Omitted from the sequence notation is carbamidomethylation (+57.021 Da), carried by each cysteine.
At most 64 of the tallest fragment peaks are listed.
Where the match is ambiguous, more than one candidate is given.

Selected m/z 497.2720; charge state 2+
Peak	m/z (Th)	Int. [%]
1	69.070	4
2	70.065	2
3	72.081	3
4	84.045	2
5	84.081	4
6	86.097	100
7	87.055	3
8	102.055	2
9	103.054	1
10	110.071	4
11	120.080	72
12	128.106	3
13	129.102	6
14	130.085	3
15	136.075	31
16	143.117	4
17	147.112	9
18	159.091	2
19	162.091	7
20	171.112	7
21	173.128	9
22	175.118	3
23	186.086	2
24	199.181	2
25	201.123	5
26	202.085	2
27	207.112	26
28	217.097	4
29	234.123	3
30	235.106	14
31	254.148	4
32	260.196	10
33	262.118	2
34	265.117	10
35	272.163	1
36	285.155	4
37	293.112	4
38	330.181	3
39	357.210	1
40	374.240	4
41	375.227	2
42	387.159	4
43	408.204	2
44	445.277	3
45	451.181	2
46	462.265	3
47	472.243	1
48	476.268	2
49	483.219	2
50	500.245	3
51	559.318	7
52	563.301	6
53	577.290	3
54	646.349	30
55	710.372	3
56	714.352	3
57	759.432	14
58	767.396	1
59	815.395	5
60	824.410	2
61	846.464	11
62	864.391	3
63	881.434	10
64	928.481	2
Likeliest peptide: FSISNANIK (firm)
Modified residues: none
Calculated mass: 992.5291 Da
Mass error: +0.4 ppm
Intensity explained: 68%
Bonds covered: 8 of 8
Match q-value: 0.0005
Organism: Homo sapiens
Precursor neutral mass: 992.529 Da
Residues the ladder does not order: none
Assignments: 84.081 [imm K-NH3] | 86.097 [imm L/I] | 87.055 [imm N] | 120.080 [imm F] | 129.102 [y1-H2O] | 130.085 [y1-NH3] | 147.112 [y1] | 173.128 [int(SI-CO)] | 186.086 [int(NA)] | 201.123 [int(SI)] | 207.112 [a2] | 217.097 [b2-H2O] | 235.106 [b2] | 260.196 [y2] | 330.181 [b3-H2O] | 357.210 [y3-NH3] | 374.240 [y3] | 387.159 [int(SNAN)] | 445.277 [y4] | 559.318 [y5] | 646.349 [y6] | 759.432 [y7] | 846.464 [y8]
Likely interfering peptide: YEASILTHDSSIR (3+), giving 175.118 [y1] | 293.112 [b2] | 451.181 [b4] | 462.265 [y4] | 577.290 [y5] | 714.352 [y6] | 815.395 [y7] | 928.481 [y8]

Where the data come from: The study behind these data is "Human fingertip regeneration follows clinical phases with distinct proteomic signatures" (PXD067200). The sample originates from Homo sapiens. Recorded for this sample: material: wound fluid; clinical group: fingertip amputation wound; treatment: silicone finger cap. Proteins were subjected to digestion with trypsin. Spectrometer: Q Exactive HF.